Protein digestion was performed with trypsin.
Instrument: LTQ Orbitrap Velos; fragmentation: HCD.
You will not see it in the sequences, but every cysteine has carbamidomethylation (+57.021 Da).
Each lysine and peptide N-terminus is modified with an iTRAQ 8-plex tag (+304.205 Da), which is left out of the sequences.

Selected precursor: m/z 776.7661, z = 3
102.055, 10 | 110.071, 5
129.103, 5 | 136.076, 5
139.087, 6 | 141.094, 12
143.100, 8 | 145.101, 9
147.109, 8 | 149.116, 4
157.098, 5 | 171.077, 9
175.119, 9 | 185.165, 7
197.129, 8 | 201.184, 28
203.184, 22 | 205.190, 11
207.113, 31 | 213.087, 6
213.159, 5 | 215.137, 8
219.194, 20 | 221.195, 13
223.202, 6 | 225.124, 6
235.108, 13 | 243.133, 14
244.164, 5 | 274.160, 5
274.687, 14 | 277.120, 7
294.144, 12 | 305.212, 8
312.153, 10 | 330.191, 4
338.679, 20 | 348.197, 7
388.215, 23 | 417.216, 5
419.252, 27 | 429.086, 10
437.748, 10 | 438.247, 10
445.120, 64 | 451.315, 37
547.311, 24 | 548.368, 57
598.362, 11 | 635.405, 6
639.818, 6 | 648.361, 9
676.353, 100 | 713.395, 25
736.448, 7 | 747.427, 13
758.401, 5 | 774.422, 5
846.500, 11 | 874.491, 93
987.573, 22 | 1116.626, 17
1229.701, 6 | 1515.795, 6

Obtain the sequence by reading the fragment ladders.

With m/z 776.7661 and charge 3+, the precursor has a neutral mass of 2327.276 Da.

We read the y series from the C-terminus, starting from water plus a proton (19.018):
y1 451.315: +432.297 = K(+304.21)
y2 548.368: +97.053 = P
y3 635.405: +87.037 = S
y4 736.448: +101.043 = T
Spacing between the final y ion and MH+: 1591.84 = a stretch that the mass alone does not identify

Stepping through the b ions from the N-terminus, beginning from a proton (1.007):
b1 419.252: +418.245 = N with the terminal +304.21
b2 547.311: +128.059 = Q
b3 676.353: +129.042 = E
b5 874.491: +198.138 = tentatively V + V
b6 987.573: +113.082 = L/I
b7 1116.626: +129.053 = E
b8 1229.701: +113.075 = L/I

Given the precursor mass, the b ion at 1229.701 and the y ion at 736.448 break bonds that are 363.14 apart: a stretch that the mass alone does not identify

That gives NQE(198.138 Da)LEL(363.14 Da)TSPK; these steps do not settle the rest. I and L are not distinguished.

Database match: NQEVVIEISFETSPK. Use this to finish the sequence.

VV accounts for the 198.138 gap (calc. 198.137).
SFE accounts for the 363.14 gap (calc. 363.143).
Calculated mass 2327.283 Da; observed 2327.276 Da.

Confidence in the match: high
Peak assignments:
102.055  E immonium
185.165  int. VI-CO
207.113  int. SF-CO
213.159  int. VI
215.137  int. IE-CO
225.124  int. IE-H2O
235.108  int. SF
243.133  int. IE
274.687  y_2++
277.120  int. FE
305.212  intact tag
419.252  b_1
451.315  y_1
547.311  b_2
548.368  y_2
635.405  y_3
648.361  a_3
676.353  b_3
736.448  y_4
758.401  b_4-NH3
846.500  a_5
874.491  b_5
987.573  b_6
1116.626  b_7
1229.701  b_8